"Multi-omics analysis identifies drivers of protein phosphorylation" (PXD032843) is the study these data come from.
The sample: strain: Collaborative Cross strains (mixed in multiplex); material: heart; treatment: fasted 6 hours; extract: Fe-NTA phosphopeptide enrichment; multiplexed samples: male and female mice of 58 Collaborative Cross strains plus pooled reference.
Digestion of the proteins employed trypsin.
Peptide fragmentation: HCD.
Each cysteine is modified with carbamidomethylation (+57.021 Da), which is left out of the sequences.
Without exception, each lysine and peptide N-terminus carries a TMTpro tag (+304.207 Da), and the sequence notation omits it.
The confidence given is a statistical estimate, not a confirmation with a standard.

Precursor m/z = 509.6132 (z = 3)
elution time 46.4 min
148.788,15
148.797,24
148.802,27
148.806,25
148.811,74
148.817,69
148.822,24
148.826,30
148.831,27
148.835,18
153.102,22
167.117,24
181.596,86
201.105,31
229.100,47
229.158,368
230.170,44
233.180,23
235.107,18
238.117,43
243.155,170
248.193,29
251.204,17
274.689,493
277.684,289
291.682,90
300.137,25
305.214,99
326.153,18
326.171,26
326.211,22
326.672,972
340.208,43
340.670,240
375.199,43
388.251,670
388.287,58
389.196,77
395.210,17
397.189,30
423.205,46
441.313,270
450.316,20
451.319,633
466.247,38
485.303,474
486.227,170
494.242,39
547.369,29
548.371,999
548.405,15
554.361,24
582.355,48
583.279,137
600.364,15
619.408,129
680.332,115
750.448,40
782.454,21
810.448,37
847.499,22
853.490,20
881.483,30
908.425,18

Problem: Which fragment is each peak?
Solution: 451.319 [y1] | 548.371 [y2] | 274.689 [y2^2+] | 619.408 [y3] | 750.448 [y4] | 847.499 [y5] | 486.227 [b1] | 583.279 [b2] | 680.332 [b3] | 908.425 [b5] | 485.303 [b2-H3PO4] | 582.355 [b3-H3PO4] | 810.448 [b5-H3PO4] | 881.483 [b6-H3PO4] | 201.105 [int PM-CO] | 229.100 [int PM] | 300.137 [int PMA] | 326.153 [int PPM] | 397.189 [int PPMA] | 423.205 [int PPPM] | 494.242 [int PPPMA] | 305.214 [whole tag]

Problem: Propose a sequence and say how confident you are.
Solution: T[+79.9663]PPPMAPK (99%)

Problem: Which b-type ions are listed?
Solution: b1, b2, b3 and b5.

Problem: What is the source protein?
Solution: Synaptopodin 2-like protein (Synpo2l, Q8BWB1), residues 702 to 709.